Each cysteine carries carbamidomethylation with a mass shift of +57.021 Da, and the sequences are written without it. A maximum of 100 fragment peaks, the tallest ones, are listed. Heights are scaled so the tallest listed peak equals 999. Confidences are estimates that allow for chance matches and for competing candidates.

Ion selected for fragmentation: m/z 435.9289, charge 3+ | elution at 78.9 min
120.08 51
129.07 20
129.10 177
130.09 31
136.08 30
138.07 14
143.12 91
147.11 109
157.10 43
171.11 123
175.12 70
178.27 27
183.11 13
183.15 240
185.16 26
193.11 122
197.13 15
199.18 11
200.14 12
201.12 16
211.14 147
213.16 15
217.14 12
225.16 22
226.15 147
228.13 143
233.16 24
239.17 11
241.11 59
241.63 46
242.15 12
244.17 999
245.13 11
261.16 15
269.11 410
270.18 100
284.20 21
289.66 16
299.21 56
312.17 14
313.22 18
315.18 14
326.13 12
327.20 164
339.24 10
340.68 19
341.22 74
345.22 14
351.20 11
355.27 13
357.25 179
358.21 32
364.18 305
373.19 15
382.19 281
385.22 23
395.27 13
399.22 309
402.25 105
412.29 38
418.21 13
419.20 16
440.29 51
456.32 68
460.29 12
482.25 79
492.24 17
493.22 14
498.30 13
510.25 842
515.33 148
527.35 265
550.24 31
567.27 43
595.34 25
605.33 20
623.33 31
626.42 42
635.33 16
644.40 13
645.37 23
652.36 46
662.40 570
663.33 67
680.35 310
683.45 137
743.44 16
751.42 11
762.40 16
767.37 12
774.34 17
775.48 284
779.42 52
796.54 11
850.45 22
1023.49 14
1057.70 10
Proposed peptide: HMLQLGVAVIPK 99%
PTMs: none; Error: +0.8 ppm; Cleavages seen: 10 of 11; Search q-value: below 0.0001; Precursor neutral mass: 1304.765 Da
Identified fragments:
y1 +K 147.11
y2 +P 244.17
y3 +I 357.25
y4 +V 456.32
y5 +A 527.35
y6 +V 626.42
y7 +G 683.45
b2 +HM 269.11
b3 +L 382.19
b4 +Q 510.25
b5 +L 623.33
b5++ 312.17
b6 +G 680.35
b6++ 340.68
b7 +V 779.42
b8 +A 850.45
y1-H2O 129.10
y1-NH3 130.09
y2-H2O 226.15
y3-H2O 339.24
b3-H2O 364.18
b4-H2O 492.24
b4-NH3 493.22
b6-NH3 663.33
b7-NH3 762.40
a2 241.11
a4 482.25
a5 595.34
a6 652.36
internal LG-CO 143.12
internal GV 157.10
internal LG 171.11
internal IP-CO 183.15
internal VI-CO 185.16
internal IP 211.14
internal VI 213.16
internal ML-CO 217.14
internal GVA 228.13
internal ML 245.13
internal LGV 270.18
internal AVI 284.20
internal GVAV 327.20
internal LGVA 341.22
internal MLQ 373.19

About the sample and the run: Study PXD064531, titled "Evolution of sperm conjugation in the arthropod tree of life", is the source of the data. Digestion of the proteins employed trypsin. For these measurements the instrument was Orbitrap Fusion Lumos.